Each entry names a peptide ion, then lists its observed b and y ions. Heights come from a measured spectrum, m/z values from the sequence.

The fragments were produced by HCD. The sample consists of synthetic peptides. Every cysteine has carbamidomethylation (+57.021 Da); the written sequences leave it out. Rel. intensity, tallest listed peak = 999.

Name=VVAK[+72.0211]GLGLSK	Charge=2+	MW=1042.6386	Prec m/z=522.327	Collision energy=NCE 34
#ProductMz	RelativeIntensity	ion
944.578	142	y9
845.509	999	y8
774.472	266	y7
697.424	6	b7
574.356	509	y6
527.319	7	b5
517.334	81	y5
472.792	25	y9^2+
470.297	10	b4
423.258	87	y8^2+
404.250	186	y4
387.740	56	y7^2+
347.229	35	y3
270.181	32	b3
234.145	126	y2
199.144	312	b2
147.113	73	y1

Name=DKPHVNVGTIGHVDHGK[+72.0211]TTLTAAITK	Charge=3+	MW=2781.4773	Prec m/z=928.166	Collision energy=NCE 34
#ProductMz	RelativeIntensity	ion
1428.769	216	y13
1313.742	167	y12
1255.654	193	b12
1221.659	126	y23^2+
1211.627	210	b23^2+
1176.683	224	y11
1176.109	112	b22^2+
1153.129	128	y22^2+
1103.595	348	y21^2+
1090.066	240	b20^2+
1046.573	120	y20^2+
997.039	216	y19^2+
932.477	186	b17^2+
919.546	131	y9
847.442	549	b8
657.375	169	y12^2+
604.366	185	y6
577.309	224	b5
503.319	132	y5
478.241	170	b4
432.282	198	y4
361.245	188	y3
248.160	999	y2
244.129	177	b2
147.113	521	y1

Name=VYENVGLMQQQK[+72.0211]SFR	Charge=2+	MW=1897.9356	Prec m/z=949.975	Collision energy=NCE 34
#ProductMz	RelativeIntensity	ion
1636.811	77	y13
1507.769	84	y12
1490.731	21	b12
1393.726	143	y11
1294.657	999	y10
1237.636	163	y9
1124.552	461	y8
993.511	246	y7
865.453	155	y6
737.394	105	y5
662.314	15	b6
609.336	97	y4
605.293	61	b5
506.225	101	b4
409.219	126	y3
392.182	65	b3
322.187	46	y2
263.139	183	b2
175.119	106	y1